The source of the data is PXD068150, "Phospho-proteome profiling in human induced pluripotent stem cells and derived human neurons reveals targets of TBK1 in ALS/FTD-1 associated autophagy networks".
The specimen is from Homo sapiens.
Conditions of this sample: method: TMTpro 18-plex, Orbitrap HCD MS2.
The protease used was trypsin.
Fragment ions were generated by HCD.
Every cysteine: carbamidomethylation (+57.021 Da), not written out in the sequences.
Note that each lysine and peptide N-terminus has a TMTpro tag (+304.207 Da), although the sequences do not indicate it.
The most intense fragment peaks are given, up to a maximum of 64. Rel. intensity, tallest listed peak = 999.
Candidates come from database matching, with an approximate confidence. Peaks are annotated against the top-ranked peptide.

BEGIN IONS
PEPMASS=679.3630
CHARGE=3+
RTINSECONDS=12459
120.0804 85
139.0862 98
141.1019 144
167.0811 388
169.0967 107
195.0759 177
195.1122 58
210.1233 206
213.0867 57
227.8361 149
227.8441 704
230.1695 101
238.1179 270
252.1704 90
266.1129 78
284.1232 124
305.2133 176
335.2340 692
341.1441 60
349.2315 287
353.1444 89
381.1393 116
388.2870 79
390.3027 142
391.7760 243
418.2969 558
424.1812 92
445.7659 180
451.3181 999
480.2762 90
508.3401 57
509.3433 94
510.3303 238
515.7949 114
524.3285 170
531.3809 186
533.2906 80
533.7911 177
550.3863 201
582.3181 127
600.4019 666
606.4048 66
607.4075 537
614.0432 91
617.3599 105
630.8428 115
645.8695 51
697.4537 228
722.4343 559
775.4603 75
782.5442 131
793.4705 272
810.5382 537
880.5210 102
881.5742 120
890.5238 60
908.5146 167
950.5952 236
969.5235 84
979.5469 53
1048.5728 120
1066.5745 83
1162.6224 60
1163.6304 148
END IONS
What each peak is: 451.3181 is y1 +K | 550.3863 is y2 +V | 607.4075 is y3 +G | 722.4343 is y4 +D | 793.4705 is y5 +A | 890.5238 is y6 +P | 445.7659 is y6²⁺ | 418.2969 is b1 +L | 531.3809 is b2 +I | 908.5146 is b5 +S[Phospho]PL | 979.5469 is b6 +A | 775.4603 is y5-H2O | 480.2762 is y7-H3PO4²⁺ | 515.7949 is y8-H3PO4²⁺ | 600.4019 is b3-H3PO4 | 697.4537 is b4-H3PO4 | 810.5382 is b5-H3PO4 | 881.5742 is b6-H3PO4 | 1048.5728 is b7-H3PO4 | 390.3027 is a1 | 880.5210 is a5 | 141.1019 is internal PA-CO | 169.0967 is internal PA | 284.1232 is internal PAD | 341.1441 is internal PADG | 305.2133 is tag ion
Assignment: LIS[Phospho]PLAS[Phospho]PADGVK (99%)
Calculated mass: 2035.0653 Da
Backbone bonds with an ion: 10 of 12
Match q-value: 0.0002
Species: Homo sapiens